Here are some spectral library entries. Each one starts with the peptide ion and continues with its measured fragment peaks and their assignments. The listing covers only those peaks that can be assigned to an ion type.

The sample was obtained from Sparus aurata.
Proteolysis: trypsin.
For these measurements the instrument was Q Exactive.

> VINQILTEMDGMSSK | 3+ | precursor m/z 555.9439
1) 129.1016|485 = y(1)-H2O
2) 130.0857|280 = y(1)-NH3
3) 147.1119|447 = y(1)
4) 185.1638|989 = a(2)
5) 213.1585|461 = b(2)
6) 216.1331|101 = y(2)-H2O
7) 234.1435|372 = y(2)
8) 304.0944|173 = int MDG
9) 321.1749|658 = y(3)
10) 327.2010|177 = b(3)
11) 356.1906|786 = int INQ
12) 438.2325|74 = b(4)-NH3
13) 452.2153|178 = y(4)
14) 455.2587|919 = b(4)
15) 469.2744|212 = int INQI
16) 509.2361|818 = y(5)
17) 540.3474|177 = a(5)
18) 551.3162|154 = b(5)-NH3
19) 568.3416|473 = b(5)
20) 606.2533|75 = y(6)-H2O
21) 624.2619|999 = y(6)
22) 755.3016|930 = y(7)
23) 866.3342|124 = y(8)-H2O
24) 884.3423|441 = y(8)
25) 967.3831|90 = y(9)-H2O
26) 985.3901|666 = y(9)
27) 1080.4625|186 = y(10)-H2O
28) 1098.4728|147 = y(10)
29) 1193.5474|83 = y(11)-H2O
How sure: 99%

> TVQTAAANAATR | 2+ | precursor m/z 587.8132
1) 84.0444|270 = Imm-Q-NH3
2) 101.0706|639 = Imm-Q
3) 173.1272|999 = a(2)
4) 175.1175|160 = y(1)
5) 201.1217|263 = b(2)
6) 244.1272|175 = int TAA
7) 276.1646|66 = y(2)
8) 329.1790|121 = b(3)
9) 418.2375|117 = y(4)
10) 430.2253|53 = b(4)
11) 478.7452|431 = y(10)-H2O++
12) 532.2791|259 = y(5)
13) 603.3169|407 = y(6)
14) 674.3517|537 = y(7)
15) 745.3885|531 = y(8)
16) 846.4372|546 = y(9)
17) 956.4817|101 = y(10)-H2O
18) 957.4673|108 = y(10)-NH3
19) 974.4948|355 = y(10)
How sure: 99%

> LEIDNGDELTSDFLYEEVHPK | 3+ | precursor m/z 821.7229
1) 215.1382|999 = a(2)
2) 243.1326|773 = b(2)
3) 244.1641|331 = y(2)
4) 381.2223|214 = y(3)
5) 402.1241|98 = int DNGD
6) 480.2910|110 = y(4)
7) 567.2729|98 = b(5)-H2O
8) 609.3334|196 = y(5)
9) 738.3755|335 = y(6)
10) 901.4351|569 = y(7)
11) 999.4594|90 = b(9)
12) 1276.6055|159 = y(10)
13) 1363.6470|305 = y(11)
14) 1464.6948|267 = y(12)
How sure: 99%

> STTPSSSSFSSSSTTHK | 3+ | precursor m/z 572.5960
1) 120.0807|999 = Imm-F
2) 129.1017|470 = y(1)-H2O
3) 130.0857|320 = y(1)-NH3
4) 147.1121|472 = y(1)
5) 161.0912|299 = a(2)
6) 171.0760|810 = b(2)-H2O
7) 189.0862|325 = b(2)
8) 266.1604|179 = y(2)-H2O
9) 272.1234|779 = b(3)-H2O
10) 284.1711|358 = y(2)
11) 613.2736|114 = y(12)-NH3++
12) 660.3303|294 = y(6)
13) 713.8254|677 = y(14)++
14) 747.3596|460 = y(7)
15) 764.3437|191 = y(15)++
16) 834.3915|792 = y(8)
17) 981.4631|300 = y(9)
18) 1068.4932|206 = y(10)
19) 1242.5527|190 = y(12)
20) 1329.5984|131 = y(13)
How sure: 99%